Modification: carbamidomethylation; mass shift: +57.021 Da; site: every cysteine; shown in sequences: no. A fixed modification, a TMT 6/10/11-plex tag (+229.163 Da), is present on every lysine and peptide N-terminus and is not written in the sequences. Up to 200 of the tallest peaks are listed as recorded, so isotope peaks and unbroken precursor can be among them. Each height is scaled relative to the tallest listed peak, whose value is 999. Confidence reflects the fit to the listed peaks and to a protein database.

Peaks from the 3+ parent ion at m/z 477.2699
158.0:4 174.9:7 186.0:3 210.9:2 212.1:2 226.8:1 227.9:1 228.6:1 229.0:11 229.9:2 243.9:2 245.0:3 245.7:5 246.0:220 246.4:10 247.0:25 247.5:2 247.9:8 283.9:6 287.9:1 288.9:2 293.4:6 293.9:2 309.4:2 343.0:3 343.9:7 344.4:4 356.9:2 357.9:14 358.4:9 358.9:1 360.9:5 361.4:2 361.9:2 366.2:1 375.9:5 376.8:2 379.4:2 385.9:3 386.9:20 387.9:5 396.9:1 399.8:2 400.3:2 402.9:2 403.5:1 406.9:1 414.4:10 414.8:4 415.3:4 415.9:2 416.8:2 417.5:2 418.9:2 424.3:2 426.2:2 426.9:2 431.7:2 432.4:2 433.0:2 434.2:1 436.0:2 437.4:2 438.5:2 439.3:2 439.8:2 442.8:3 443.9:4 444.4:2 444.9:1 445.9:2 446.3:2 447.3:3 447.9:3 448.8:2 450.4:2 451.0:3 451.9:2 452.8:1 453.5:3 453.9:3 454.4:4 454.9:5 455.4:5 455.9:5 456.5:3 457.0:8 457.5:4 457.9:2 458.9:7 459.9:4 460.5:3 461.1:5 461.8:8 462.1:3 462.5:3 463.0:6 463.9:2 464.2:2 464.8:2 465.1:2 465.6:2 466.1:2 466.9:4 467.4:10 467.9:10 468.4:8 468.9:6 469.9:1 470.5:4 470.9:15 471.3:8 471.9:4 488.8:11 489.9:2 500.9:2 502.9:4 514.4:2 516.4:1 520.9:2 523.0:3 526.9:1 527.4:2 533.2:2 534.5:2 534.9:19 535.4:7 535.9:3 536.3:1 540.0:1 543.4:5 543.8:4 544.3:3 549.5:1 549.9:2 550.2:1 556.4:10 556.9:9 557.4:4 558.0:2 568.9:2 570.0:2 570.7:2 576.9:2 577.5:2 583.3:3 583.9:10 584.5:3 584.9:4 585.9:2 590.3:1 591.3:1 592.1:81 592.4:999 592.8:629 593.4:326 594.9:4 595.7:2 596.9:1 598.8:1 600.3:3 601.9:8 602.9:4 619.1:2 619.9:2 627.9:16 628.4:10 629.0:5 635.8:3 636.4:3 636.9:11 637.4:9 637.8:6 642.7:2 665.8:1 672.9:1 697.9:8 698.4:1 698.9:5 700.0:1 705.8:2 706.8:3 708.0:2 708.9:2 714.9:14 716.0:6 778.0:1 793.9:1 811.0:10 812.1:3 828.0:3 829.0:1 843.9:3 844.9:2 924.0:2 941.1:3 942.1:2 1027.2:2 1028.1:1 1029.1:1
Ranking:
* RAEQLLQ(deam)DAR | about even
* RAEQ(deam)LLQDAR | less likely
* R(cit)AEQLLQDAR | less likely
Protein's organism: Homo sapiens
Marked peaks under the best match: 592.4 [b8++] | 246.0 [y2 or y4++]

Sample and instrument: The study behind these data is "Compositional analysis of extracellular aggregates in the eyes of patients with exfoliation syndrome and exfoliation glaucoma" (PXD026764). Species: Homo sapiens. Conditions of this sample: material: lens capsule; fraction: 17% acetonitrile elution step. Protein cleavage by trypsin. Peptides were fragmented with CID and the spectra were recorded on Orbitrap Fusion. Fragments were measured at unit resolution, so match them within 0.5 m/z.